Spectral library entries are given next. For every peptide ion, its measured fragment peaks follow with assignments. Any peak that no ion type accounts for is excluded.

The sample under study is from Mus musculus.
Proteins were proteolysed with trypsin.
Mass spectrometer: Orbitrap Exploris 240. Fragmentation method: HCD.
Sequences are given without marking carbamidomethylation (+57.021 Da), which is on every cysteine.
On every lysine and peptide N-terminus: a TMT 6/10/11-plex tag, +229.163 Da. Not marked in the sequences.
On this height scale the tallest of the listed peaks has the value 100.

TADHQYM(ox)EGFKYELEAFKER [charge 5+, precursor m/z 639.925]
110.070 (65) "imm(H)"
120.079 (8) "imm(F)"
136.074 (16) "imm(Y)"
175.116 (15) "y1"
230.166 (21) "cleaved tag"
327.669 (15) "b4++"
382.693 (4) "b5-H2O++"
391.697 (29) "b5++"
402.249 (6) "b2"
440.259 (10) "y5++"
473.228 (4) "b6++"
517.274 (100) "b3"
561.319 (8) "y7++"
561.822 (9) "y7++ M+1"
626.337 (11) "a4"
636.319 (4) "p-H2O^5"
654.330 (43) "b4"
659.029 (14) "y12+++"
702.042 (12) "y13+++"
702.376 (18) "y13+++ M+1"
707.369 (6) "y9++"
782.386 (5) "b5"
879.511 (5) "y5"
1121.637 (3) "y7"
1250.679 (4) "y8"
Confidence in the match: 0.99

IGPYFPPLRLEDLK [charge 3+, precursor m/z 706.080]
120.079 (25) "imm(F)"
136.074 (5) "imm(Y)"
155.079 (7) "GP internal"
230.166 (100) "cleaved tag"
315.254 (33) "a1"
318.139 (10) "GPY internal"
343.249 (30) "b1"
376.270 (26) "y1"
400.269 (22) "b2"
489.352 (44) "y2"
604.379 (12) "y3"
632.386 (17) "a4"
635.869 (8) "b9++"
646.883 (8) "y9-NH3++"
647.384 (12) "y9-NH3++ M+1"
655.394 (16) "y9++"
660.381 (36) "b4"
733.417 (12) "y4"
779.451 (21) "a5"
807.446 (44) "b5"
814.441 (15) "b12++"
814.942 (20) "b12++ M+1"
846.500 (11) "y5"
858.984 (11) "y12++"
887.493 (28) "y13++"
887.995 (40) "y13++ M+1"
985.570 (5) "y6-NH3"
1195.709 (6) "y8-NH3"
1212.731 (5) "y8"
1309.779 (15) "y9"
Confidence in the match: 0.99

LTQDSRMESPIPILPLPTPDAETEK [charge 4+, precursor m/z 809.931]
171.110 (10) "PT-CO internal"
181.094 (9) "PT-H2O internal"
183.146 (31) "PI-CO internal"
185.089 (5) "SP internal"
199.104 (6) "PT internal"
211.141 (24) "PI internal"
213.084 (12) "PD internal"
230.166 (16) "cleaved tag"
284.119 (9) "PDA internal"
324.223 (6) "IPI internal"
343.249 (4) "b1"
376.270 (21) "y1"
413.160 (4) "PDAE internal"
500.753 (16) "y7-H2O++"
505.310 (15) "y2"
509.758 (14) "y7++"
588.346 (13) "y3-H2O"
595.796 (8) "b8++"
606.356 (25) "y3"
630.306 (10) "b9-H2O++"
639.311 (25) "b9++"
656.838 (3) "y10-NH3++"
678.831 (6) "b10-H2O++"
687.377 (18) "b4"
687.837 (9) "b10++"
717.385 (10) "y4-H2O"
735.397 (13) "y4"
744.376 (100) "b11++"
788.421 (15) "y5-H2O"
792.902 (40) "b12++"
806.431 (19) "y5"
849.444 (67) "b13++"
903.445 (7) "y6-H2O"
905.984 (36) "b14++"
921.456 (13) "y6"
954.508 (6) "b15++"
1000.497 (13) "y7-H2O"
1018.507 (24) "y7"
1198.592 (11) "y9-H2O"
1216.606 (14) "y9"
1459.751 (9) "a11"
1487.747 (10) "b11"
Confidence in the match: 0.99

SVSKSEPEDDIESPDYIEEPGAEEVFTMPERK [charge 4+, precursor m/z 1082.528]
136.074 (16) "imm(Y)"
213.084 (30) "PD internal"
226.115 (7) "PGA internal"
230.166 (34) "cleaved tag"
243.130 (6) "IE internal"
300.114 (10) "SPD internal"
317.197 (10) "b1"
355.155 (9) "EPGA internal"
376.144 (25) "PDY internal"
376.270 (12) "y1"
416.264 (6) "b2"
430.776 (6) "b4++"
457.149 (9) "PEDD internal"
484.196 (10) "PGAEE internal"
489.226 (9) "PDYI internal"
503.294 (6) "b3"
538.812 (26) "b6++"
651.859 (8) "b8++"
652.359 (10) "b8++ M+1"
709.371 (30) "b9++"
741.433 (15) "y4-NH3"
757.880 (9) "b10-H2O++"
758.459 (16) "y4"
766.883 (100) "b10++"
823.426 (19) "b11++"
860.436 (50) "y13++"
860.936 (76) "y13++ M+1"
887.944 (34) "b12++"
889.498 (9) "y5"
922.452 (13) "b13-H2O++"
924.958 (12) "y14++"
931.458 (27) "b13++"
989.477 (11) "y15++"
989.979 (22) "y15++ M+1"
990.545 (9) "y6"
1028.993 (8) "b15-NH3++"
1037.496 (21) "b15++"
1037.999 (43) "b15++ M+1"
1076.616 (14) "b6"
1137.610 (16) "y7"
1494.768 (6) "y10"
1532.765 (9) "b10"
1719.867 (21) "y13"
1720.861 (30) "y13 M+1"
Confidence in the match: 0.99

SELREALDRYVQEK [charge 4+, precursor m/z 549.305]
112.085 (14) "imm(R-NH3)"
136.074 (62) "imm(Y)"
230.166 (54) "cleaved tag"
317.197 (18) "b1"
358.213 (24) "b4++"
376.270 (49) "y1"
418.243 (30) "a2"
422.734 (10) "b5++"
433.905 (18) "b9+++"
446.238 (100) "b2"
458.252 (12) "b6++"
487.300 (11) "y2-H2O"
505.310 (52) "y2"
514.791 (19) "b7++"
517.787 (7) "y6-NH3++"
526.300 (36) "y6++"
559.320 (19) "b3"
572.305 (68) "b8++"
583.657 (60) "y12+++"
583.810 (12) "y7++"
606.981 (7) "b13+++"
616.340 (46) "y3-NH3"
633.367 (58) "y3"
640.354 (25) "y8++"
641.841 (69) "b9-NH3++"
675.871 (41) "y9++"
698.393 (20) "b4-NH3"
723.370 (30) "b10-NH3++"
731.385 (10) "y10-H2O++"
732.433 (16) "y4"
740.391 (35) "y10++"
772.902 (15) "b11-NH3++"
809.927 (9) "y11-NH3++"
810.427 (14) "y11-NH3++ M+1"
827.430 (12) "b5-NH3"
895.493 (18) "y5"
Confidence in the match: 0.99